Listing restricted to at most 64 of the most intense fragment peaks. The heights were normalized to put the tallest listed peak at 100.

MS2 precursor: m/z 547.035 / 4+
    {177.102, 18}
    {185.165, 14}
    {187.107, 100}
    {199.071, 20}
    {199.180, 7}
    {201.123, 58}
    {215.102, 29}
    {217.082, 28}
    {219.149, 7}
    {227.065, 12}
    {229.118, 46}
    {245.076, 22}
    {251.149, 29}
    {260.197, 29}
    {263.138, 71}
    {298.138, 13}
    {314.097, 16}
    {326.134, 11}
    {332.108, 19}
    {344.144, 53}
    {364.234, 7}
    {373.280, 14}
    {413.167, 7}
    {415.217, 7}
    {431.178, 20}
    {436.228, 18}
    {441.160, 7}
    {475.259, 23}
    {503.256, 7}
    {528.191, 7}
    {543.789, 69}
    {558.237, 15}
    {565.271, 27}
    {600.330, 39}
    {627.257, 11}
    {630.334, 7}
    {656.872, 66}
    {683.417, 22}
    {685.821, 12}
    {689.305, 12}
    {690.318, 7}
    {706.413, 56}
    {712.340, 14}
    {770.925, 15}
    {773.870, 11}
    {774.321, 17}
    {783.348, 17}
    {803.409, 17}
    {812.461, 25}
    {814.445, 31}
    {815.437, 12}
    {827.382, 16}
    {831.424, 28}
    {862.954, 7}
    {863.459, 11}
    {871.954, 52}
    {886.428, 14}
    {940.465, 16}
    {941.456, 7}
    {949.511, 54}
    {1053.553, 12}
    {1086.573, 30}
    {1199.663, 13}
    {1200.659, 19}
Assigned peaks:
mz,ion
260.197,y2
373.280,y3
683.417,y5
812.461,y6
949.511,y7
475.259,y7²⁺
1086.573,y8
543.789,y8²⁺
1199.663,y9
600.330,y9²⁺
656.872,y10²⁺
706.413,y11²⁺
770.925,y12²⁺
814.445,y13²⁺
871.954,y14²⁺
229.118,b2
344.144,b3
558.237,b5
774.321,b7
862.954,y14-H2O²⁺
326.134,b3-H2O
627.257,b6-H2O
201.123,a2
187.107,int DV-CO
199.071,int SE-H2O
215.102,int DV
217.082,int SE
227.065,int ED-H2O
245.076,int ED
251.149,int LH
314.097,int DSE-H2O
332.108,int DSE
364.234,int ILH
431.178,int VDSE
863.459,y14-H2O²⁺+i
1200.659,y9+i
Peptide call: VEDVDSEVILHHEYFLLK [99%]
Elemental formula: C101H153N23O31 | Intensity explained: 72% | Cleavages seen: 14 of 17 | From protein: U5 small nuclear ribonucleoprotein 200 kDa helicase (SNRNP200, O75643) | Protein's organism: Homo sapiens

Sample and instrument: The sample derives from Homo sapiens. The sample: strain: K562; treatment: none (nuclear proteome); extract: nuclear extract, FASP digest; method: label-free, SAX fractionation; fraction: SAX pH 3. Fragmentation = HCD.